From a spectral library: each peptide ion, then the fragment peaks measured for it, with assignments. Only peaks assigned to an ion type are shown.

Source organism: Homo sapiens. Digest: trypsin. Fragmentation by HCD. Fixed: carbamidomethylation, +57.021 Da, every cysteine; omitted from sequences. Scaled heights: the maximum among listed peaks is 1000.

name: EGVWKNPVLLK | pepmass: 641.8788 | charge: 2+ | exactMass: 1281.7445
102.055  148 <a1>, 129.102  1000 <y1-H2O>, 130.086  456 <y1-NH3>, 147.113  722 <y1>, 159.078  92 <a2>,
159.092  588 <imm(W)>, 187.071  306 <b2>, 260.197  353 <y2>, 286.141  87 <b3>, 373.281  198 <y3>,
499.314  75 <y8 2+>, 569.404  86 <y5>, 632.872  208 <parent-H2O 2+>, 683.442  286 <y6>, 696.347  168 <b6-H2O>,
811.408  85 <b7>, 811.543  235 <y7>, 997.618  230 <y8>, 1023.556  96 <b9>
END
P(correct): 0.99

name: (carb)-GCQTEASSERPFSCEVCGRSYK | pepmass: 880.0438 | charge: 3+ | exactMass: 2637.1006
218.060  193 <internal CG>, 230.114  48 <internal QT>, 233.071  55 <a2>, 261.066  353 <b2>, 289.096  232 <internal CQ>,
372.135  56 <internal CQT-H2O>, 389.123  158 <b3>, 390.143  56 <internal CQT>, 472.163  260 <b4-H2O>, 490.171  188 <b4>,
601.206  193 <b5-H2O>, 745.329  114 <y12 2+>, 770.361  185 <y6>, 823.381  68 <y13 2+>, 931.422  269 <y15 2+>,
931.920  451 <y15 2+ M+1>, 966.427  141 <y16-NH3 2+>, 974.937  643 <y16 2+>, 1010.457  782 <y17 2+>, 1065.976  71 <y18-H2O 2+>,
1066.459  244 <y18-NH3 2+>, 1074.977  761 <y18 2+>, 1116.989  201 <y19-NH3 2+>, 1125.498  1000 <y19 2+>, 1158.504  58 <y9>,
1181.023  311 <y20-NH3 2+>, 1189.528  355 <y20 2+>, 1489.655  177 <y12>
END
P(correct): 0.99

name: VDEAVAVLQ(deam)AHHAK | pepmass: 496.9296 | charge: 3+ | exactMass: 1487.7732
129.102  568 <y1-H2O>, 130.086  154 <y1-NH3>, 147.112  288 <y1>, 187.107  442 <a2>, 201.123  149 <y2-NH3>,
215.102  534 <b2>, 218.150  124 <y2>, 242.149  208 <internal AVA>, 282.144  158 <internal EAV-H2O>, 300.155  170 <internal EAV>,
316.113  936 <internal DEA>, 344.145  129 <b3>, 355.207  387 <y3>, 371.191  157 <internal EAVA>, 403.218  217 <y7 2+>,
415.181  280 <b4>, 488.272  332 <y9 2+>, 492.268  233 <y4>, 537.805  146 <y10 2+>, 563.308  360 <y5>,
692.344  608 <y6>, 695.356  158 <y13 2+>, 805.430  1000 <y7>, 904.499  503 <y8>, 975.534  805 <y9>
END
P(correct): 0.99

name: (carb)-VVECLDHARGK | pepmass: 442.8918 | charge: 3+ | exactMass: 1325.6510
102.055  119 <imm(E)>, 110.072  109 <imm(H)>, 115.087  1000 <a1>, 129.102  373 <y1-H2O>, 130.086  152 <y1-NH3>,
133.043  146 <imm(C(cam))>, 143.081  493 <b1>, 147.113  260 <y1>, 201.124  172 <internal VE-CO>, 204.135  78 <y2>,
229.118  120 <internal VE>, 242.150  39 <b2>, 272.070  90 <internal EC-H2O>, 284.670  94 <y5 2+>, 290.080  87 <internal EC>,
389.148  137 <internal VEC>, 431.273  181 <y4>, 469.739  73 <y8-H2O 2+>, 478.740  318 <y8 2+>, 534.256  528 <y9-H2O 2+>,
543.262  608 <y9 2+>, 568.332  423 <y5>, 583.792  88 <y10-H2O 2+>, 592.796  767 <y10 2+>, 683.357  315 <y6>,
796.443  166 <y7>, 956.472  238 <y8>
END
P(correct): 0.99